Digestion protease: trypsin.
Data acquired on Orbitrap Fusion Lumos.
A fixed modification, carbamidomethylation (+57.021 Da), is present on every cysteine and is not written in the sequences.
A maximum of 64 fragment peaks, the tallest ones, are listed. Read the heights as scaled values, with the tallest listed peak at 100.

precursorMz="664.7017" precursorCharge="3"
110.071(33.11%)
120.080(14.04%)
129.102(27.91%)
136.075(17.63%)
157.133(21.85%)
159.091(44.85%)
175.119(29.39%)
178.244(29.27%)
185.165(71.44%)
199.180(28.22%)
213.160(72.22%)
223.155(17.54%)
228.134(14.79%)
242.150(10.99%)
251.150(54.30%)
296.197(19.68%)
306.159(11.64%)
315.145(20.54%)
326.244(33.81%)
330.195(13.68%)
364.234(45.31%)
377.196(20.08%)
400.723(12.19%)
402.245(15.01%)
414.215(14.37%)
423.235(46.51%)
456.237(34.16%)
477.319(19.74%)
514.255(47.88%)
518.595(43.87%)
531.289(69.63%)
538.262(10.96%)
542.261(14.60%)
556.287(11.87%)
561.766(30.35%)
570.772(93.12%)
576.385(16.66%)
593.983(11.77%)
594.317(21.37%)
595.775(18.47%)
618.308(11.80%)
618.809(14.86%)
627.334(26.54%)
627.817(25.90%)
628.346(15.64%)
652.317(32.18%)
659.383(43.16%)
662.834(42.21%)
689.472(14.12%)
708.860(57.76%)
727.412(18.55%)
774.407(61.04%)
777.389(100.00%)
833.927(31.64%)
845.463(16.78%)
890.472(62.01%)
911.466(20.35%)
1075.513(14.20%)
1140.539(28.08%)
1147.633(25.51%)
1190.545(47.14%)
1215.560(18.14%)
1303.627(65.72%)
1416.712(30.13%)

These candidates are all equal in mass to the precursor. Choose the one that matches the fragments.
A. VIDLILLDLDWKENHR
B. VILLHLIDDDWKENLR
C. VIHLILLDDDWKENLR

(B)
b and y ions matched in the spectrum: 3 for A, 23 for B and 20 for C.

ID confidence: 0.99
Assignments: 110.071 imm(H); 159.091 imm(W); 175.119 y1+; 185.165 a2+; 213.160 b2+; 223.155 int LH-CO; 228.134 int NL; 251.150 int LH; 326.244 b3+; 330.195 y5++; 364.234 int LLH; 402.245 y3+; 423.235 y6++; 477.319 int ILLH; 531.289 y4+; 538.262 y8++; 556.287 y13+++; 576.385 b5+; 593.983 y14+++; 594.317 y14+++ isotope; 595.775 y9++; 652.317 y10++; 659.383 y5+; 689.472 b6+; 708.860 y11++; 777.389 y12++; 833.927 y13++; 845.463 y6+; 890.472 y14++; 1075.513 y8+; 1147.633 b10+; 1190.545 y9+; 1303.627 y10+; 1416.712 y11+